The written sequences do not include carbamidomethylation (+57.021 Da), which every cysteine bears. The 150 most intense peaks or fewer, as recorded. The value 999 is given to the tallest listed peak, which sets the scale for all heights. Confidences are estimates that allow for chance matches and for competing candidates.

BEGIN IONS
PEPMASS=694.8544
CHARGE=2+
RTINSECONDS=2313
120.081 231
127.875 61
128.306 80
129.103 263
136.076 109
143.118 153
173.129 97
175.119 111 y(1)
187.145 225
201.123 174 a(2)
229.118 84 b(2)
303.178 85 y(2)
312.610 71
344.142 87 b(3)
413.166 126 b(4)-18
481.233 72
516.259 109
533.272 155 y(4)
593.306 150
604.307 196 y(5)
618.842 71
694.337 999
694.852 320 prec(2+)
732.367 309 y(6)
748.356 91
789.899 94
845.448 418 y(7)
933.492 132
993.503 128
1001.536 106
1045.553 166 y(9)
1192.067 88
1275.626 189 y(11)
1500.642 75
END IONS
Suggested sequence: LN[Deamidated]DSILQATEQR, 0.99
Mods: deamidation on N2; Share of listed intensity explained: 42%; From protein: Desmoplakin (DSP, P15924); Taxon: Homo sapiens; Observed mass: 1387.694 Da; Stretches of unproven order: S4-I5, T9-E10

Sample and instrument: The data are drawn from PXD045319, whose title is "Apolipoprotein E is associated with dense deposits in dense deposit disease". This one is from Homo sapiens. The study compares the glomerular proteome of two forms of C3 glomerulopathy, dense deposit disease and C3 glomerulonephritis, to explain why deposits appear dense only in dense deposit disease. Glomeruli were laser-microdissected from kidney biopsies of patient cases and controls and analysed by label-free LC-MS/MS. The sample: material: laser-microdissected glomeruli (FFPE kidney biopsy). Proteins were cut into peptides with trypsin.